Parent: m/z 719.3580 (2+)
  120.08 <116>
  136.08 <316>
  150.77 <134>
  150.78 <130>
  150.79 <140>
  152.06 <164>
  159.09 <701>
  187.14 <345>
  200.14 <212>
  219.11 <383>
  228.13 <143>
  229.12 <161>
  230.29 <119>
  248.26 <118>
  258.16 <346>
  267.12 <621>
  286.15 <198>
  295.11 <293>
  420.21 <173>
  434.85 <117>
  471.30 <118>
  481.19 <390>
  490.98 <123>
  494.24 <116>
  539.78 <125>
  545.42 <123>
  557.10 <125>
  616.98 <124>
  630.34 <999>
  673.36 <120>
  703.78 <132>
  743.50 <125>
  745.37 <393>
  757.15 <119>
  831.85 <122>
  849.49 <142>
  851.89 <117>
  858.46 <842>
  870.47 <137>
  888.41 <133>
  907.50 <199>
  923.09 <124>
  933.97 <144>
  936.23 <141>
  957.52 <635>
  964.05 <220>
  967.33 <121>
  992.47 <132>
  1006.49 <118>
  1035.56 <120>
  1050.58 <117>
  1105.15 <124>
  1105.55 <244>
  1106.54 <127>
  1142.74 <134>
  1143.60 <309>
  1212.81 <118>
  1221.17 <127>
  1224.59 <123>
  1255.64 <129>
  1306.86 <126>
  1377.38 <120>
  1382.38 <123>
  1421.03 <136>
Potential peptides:
* YMWVLDPIDGTK (99%)
Chemical formula: C67H100N14O19S
Calculated monoisotopic mass: 1436.7010 Da
Precursor mass error: +0.3 ppm
Intensity explained: 47%
Bonds covered: 6 of 11
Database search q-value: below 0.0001
Protein: histidinol-phosphatase (CHLRE_17g723550v5, A8J6J4)
Location: 119-130
Species: Chlamydomonas reinhardtii
Precursor neutral mass: 1436.701 Da
Labelled peaks: Y immonium = 136.08 | W immonium = 159.09 | int. LD = 229.12 | int. WV-CO = 258.16 | a2 = 267.12 | int. WV = 286.15 | b2 = 295.11 | y4 = 420.21 | b3 = 481.19 | y6 = 630.34 | y7 = 745.37 | y8 = 858.46 | y9 = 957.52 | y10 = 1143.60

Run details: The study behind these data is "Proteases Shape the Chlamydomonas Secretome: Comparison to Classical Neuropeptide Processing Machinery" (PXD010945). The sample was obtained from Chlamydomonas reinhardtii. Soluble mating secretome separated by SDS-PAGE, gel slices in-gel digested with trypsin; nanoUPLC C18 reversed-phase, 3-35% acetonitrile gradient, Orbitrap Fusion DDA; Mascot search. The sample: material: soluble secretome of mating gametes; extract: SDS-PAGE gel slice, tryptic digest. Digestion was done with trypsin. Measured on Orbitrap Fusion.